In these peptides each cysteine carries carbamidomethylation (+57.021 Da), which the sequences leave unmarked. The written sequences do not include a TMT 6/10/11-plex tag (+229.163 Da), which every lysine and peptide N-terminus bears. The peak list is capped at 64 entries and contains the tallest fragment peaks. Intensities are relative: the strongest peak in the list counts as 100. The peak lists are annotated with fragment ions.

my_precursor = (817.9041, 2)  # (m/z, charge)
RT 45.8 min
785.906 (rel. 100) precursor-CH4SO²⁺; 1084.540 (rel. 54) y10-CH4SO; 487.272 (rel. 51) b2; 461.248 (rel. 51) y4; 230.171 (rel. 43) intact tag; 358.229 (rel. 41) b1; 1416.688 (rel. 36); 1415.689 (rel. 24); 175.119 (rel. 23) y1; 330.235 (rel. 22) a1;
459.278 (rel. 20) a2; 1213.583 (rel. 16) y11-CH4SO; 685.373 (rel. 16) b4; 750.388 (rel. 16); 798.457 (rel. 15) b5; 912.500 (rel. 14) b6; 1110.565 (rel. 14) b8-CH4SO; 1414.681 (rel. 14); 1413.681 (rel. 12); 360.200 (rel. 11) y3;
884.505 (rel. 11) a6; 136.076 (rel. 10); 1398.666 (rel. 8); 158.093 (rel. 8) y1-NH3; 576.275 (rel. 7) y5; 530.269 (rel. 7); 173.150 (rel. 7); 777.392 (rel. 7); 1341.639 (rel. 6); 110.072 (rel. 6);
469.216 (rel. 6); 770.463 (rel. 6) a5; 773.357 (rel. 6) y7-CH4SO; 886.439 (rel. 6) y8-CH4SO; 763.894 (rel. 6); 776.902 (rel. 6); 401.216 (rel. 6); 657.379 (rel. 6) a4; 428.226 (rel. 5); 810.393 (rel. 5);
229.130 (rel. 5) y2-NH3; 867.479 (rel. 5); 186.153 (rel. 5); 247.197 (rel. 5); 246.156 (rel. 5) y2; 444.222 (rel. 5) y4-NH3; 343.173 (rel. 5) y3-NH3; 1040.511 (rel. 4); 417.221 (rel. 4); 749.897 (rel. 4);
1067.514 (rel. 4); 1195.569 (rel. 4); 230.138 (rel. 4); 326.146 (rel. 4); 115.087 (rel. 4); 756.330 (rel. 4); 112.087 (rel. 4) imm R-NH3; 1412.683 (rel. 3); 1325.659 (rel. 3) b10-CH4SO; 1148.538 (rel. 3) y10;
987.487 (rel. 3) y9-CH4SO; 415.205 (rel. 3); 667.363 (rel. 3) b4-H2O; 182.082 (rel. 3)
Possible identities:
#1 QEPTLNM[+15.9949]DTNAR (confidence 0.99)
Modified residues: oxidation on M7
Calculated mass: 1633.7933 Da
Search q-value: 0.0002

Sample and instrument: Taxon: Drosophila melanogaster. Sample conditions: extract: iPOND streptavidin pull-down of EdU-labelled nascent chromatin; multiplexed conditions: EdU pulse and thymidine chase replicates. The sample was digested using trypsin. Which fragmentation method? HCD.